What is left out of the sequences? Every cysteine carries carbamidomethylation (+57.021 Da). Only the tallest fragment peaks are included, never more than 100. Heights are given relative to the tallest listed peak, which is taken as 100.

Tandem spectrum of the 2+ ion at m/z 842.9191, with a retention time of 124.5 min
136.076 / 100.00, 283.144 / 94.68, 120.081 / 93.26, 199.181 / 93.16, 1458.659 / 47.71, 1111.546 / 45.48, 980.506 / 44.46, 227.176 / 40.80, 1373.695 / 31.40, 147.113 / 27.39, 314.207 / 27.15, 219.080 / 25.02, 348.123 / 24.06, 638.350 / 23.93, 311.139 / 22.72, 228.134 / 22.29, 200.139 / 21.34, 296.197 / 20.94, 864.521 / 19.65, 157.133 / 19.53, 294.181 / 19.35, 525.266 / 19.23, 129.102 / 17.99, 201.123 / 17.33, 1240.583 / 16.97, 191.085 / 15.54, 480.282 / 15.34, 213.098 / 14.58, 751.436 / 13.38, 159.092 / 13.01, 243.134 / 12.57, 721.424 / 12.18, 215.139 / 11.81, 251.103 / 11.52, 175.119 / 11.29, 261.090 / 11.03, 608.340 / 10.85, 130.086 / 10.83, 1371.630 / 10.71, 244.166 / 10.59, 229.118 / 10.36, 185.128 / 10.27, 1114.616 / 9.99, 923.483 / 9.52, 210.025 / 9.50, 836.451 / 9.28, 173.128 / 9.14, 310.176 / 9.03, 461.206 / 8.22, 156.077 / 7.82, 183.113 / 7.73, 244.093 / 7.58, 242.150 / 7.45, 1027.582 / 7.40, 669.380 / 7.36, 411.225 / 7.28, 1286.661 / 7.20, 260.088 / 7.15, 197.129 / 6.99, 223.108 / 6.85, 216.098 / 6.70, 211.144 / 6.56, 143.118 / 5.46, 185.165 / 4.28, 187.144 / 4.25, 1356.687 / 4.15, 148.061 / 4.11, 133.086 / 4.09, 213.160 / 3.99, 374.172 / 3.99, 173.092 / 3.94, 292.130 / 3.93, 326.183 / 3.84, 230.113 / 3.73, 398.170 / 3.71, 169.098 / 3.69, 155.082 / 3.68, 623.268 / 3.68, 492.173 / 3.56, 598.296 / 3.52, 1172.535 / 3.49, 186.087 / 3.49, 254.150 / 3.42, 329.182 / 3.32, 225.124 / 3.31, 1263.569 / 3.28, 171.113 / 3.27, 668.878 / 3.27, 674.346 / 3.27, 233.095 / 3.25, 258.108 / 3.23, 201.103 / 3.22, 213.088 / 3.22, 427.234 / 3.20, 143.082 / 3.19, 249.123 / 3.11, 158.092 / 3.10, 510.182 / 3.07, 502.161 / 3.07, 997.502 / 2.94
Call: IISMEMGSDIQSVFK
Estimated confidence: very high
PTMs: none | Theoretical neutral mass: 1683.8212 Da | Mass error: +1.5 ppm | Backbone bonds with an ion: 12 of 14 | Protein match: Arginine kinase (PLOB_00011078, A0ABN8QZ33) | Protein's organism: Porites lobata | Precursor neutral mass: 1683.824 Da
Identified fragments: 120.081 -> imm. F, 199.181 -> a2+, 1458.659 -> y13+, 1111.546 -> y10+, 980.506 -> y9+, 227.176 -> b2+, 147.113 -> y1+, 314.207 -> b3+, 348.123 -> internal-SME, 296.197 -> b3-H2O+, 294.181 -> y2+, 129.102 -> y1-H2O+, 1240.583 -> y11+, 480.282 -> y4+, 721.424 -> y6+, 608.340 -> y5+, 130.086 -> y1-NH3+, 1371.630 -> y12+, 923.483 -> y8+, 836.451 -> y7+, 461.206 -> internal-ISME, 260.088 -> internal-GSD, 329.182 -> internal-IQS, 427.234 -> b4-H2O+

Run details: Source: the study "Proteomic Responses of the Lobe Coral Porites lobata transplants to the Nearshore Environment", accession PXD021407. The material is from Porites lobata. Recorded for this sample: material: coral fragment; extract: host S9 post-mitochondrial protein fraction, tryptic digest. Peptides were produced with trypsin as the protease. Acquisition details: instrument Q Exactive, fragmentation HCD.